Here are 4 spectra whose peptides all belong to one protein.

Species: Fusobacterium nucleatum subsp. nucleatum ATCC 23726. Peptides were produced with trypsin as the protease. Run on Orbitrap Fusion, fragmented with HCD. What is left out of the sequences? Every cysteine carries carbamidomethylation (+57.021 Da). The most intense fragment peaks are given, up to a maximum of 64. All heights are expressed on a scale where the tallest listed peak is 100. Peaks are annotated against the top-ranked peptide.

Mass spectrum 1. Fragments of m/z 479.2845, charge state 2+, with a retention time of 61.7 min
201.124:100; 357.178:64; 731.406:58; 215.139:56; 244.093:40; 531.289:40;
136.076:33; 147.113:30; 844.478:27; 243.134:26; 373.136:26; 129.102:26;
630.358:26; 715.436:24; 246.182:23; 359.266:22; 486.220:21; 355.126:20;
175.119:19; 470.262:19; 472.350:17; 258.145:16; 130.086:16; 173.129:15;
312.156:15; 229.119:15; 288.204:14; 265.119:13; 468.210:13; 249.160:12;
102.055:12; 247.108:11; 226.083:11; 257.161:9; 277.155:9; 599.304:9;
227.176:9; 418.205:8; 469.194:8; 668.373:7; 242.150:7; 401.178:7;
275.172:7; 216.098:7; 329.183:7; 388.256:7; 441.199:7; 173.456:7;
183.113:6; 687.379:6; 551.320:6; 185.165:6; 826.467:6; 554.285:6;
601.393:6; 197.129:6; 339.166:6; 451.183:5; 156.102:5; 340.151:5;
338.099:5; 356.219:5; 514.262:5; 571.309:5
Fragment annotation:
y1 +K 147.11
y2 +V 246.18
y3 +L 359.27
y4 +L 472.35
y5 +E 601.39
y6 +N 715.44
y7 +E 844.48
b2 +IE 243.13
b3 +N 357.18
b4 +E 486.22
b5 +L 599.30
y1-H2O 129.10
y1-NH3 130.09
y7-H2O 826.47
b3-H2O 339.17
b3-NH3 340.15
b4-H2O 468.21
b4-NH3 469.19
a2 215.14
a3 329.18
a5 571.31
internal ENE-H2O 355.13
internal ELL 356.22
internal ENE 373.14
internal NELL 470.26
imm E 102.06
Candidates, best first:
1. IENELLVK - secure
Probable second peptide in the scan: DITVLNER, 2+, precursor 480.26. Ions: y1 175.12, b2 229.12, y3 418.21, y4 531.29, y5 630.36, y6 731.41

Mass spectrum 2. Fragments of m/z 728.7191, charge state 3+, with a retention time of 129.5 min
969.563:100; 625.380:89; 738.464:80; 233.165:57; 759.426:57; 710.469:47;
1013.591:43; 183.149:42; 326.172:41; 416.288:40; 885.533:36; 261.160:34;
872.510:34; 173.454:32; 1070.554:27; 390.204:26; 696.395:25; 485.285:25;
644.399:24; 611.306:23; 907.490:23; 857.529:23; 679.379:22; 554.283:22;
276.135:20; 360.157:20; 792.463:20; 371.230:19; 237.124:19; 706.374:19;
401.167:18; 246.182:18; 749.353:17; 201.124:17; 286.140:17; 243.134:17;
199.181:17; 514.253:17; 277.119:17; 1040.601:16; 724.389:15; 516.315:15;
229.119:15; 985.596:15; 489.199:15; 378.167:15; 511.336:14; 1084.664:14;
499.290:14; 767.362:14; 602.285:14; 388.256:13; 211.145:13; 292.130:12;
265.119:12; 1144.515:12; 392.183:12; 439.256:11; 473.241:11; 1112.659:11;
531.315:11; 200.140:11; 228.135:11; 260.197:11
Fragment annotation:
y2 +VK 246.18
y4 +GI 416.29
y5 +D 531.32
y6 +L 644.40
y7 +D 759.43
y8 +I 872.51
y9 +P 969.56
y9++ 485.29
y10 +A 1040.60
b2 +FL 261.16
b3 +E 390.20
b6 +FET 767.36
b6-H2O 749.35
a2 233.17
internal LDG 286.14
internal PID 326.17
internal FET-H2O 360.16
internal FET 378.17
internal DLDG 401.17
internal PIDL 439.26
internal PIDLD 554.28
internal PIDLDG 611.31
Candidates, best first:
1. FLEFETITYAPIDLDGIVK - secure
Probable second peptide in the scan: RQLLNIFQVYDLYQQLK, 3+, precursor 728.07. Ions: y2 260.20, y3 388.26, b4 511.34, y4 516.32, b5 625.38, y5 679.38, b6 738.46, y6 792.46, b7 885.53, y7 907.49, b8 1013.59, y8 1070.55, b9 1112.66

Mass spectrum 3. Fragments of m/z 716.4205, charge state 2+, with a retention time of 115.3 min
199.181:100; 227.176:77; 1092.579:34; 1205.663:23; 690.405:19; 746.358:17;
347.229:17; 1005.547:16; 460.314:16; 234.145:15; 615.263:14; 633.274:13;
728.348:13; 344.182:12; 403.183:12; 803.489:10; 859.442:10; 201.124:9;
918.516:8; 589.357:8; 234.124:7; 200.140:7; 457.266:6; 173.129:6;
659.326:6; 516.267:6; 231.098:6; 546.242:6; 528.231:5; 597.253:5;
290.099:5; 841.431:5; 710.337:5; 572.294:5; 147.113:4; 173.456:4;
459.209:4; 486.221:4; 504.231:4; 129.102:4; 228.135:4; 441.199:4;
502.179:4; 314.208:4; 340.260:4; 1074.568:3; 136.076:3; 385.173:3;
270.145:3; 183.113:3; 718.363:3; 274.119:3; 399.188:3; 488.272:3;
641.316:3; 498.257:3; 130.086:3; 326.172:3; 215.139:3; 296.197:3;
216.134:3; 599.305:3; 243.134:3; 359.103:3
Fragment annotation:
y1 +K 147.11
y2 +S 234.15
y3 +L 347.23
y4 +I 460.31
y5 +E 589.36
y6 +T 690.41
y7 +I 803.49
y8 +D 918.52
y9 +S 1005.55
y10 +S 1092.58
y11 +L 1205.66
b2 +IL 227.18
b3 +L 340.26
y1-H2O 129.10
y1-NH3 130.09
y2-H2O 216.13
y10-H2O 1074.57
a2 199.18
internal LS-CO 173.13
internal LS-H2O 183.11
internal LS 201.12
internal IT 215.14
internal TE 231.10
internal EI 243.13
internal SSD 290.10
internal LLS-H2O 296.20
internal LLS 314.21
internal ITE-H2O 326.17
internal ITE 344.18
internal LSSD 403.18
internal ITEI 457.27
internal DITE 459.21
Candidates, best first:
1. ILLSSDITEILSK - secure

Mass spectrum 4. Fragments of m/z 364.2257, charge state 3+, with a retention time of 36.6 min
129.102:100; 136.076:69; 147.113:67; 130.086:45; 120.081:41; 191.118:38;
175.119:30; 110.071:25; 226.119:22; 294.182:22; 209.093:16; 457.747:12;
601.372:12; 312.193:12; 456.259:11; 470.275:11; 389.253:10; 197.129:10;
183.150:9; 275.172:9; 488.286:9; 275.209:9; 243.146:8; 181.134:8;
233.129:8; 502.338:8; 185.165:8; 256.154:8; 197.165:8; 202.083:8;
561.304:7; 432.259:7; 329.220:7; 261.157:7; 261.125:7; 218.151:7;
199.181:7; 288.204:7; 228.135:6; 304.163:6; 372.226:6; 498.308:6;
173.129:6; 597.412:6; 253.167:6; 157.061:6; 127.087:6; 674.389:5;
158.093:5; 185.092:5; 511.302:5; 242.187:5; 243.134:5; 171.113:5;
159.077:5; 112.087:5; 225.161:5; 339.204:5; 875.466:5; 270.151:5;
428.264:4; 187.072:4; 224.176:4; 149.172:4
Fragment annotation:
y1 +K 147.11
y2 +K 275.21
y3 +N 389.25
y4 +L 502.34
b2 +KL 242.19
b3 +S 329.22
y1-H2O 129.10
y1-NH3 130.09
y3-NH3 372.23
b2-H2O 224.18
b2-NH3 225.16
b3-NH3 312.19
imm Y 136.08
Candidates, best first:
1. KLSPYLNKK - secure

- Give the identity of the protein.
  Creatinase (HMPREF0397_1178, D5RD93).

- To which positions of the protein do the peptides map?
  ILLSSDITEILSK (116-128), IENELLVK (508-515), FLEFETITYAPIDLDGIVK (525-543), KLSPYLNKK (564-572).

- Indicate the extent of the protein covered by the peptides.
  The peptides cover 49 of the 584 residues, i.e. 8%.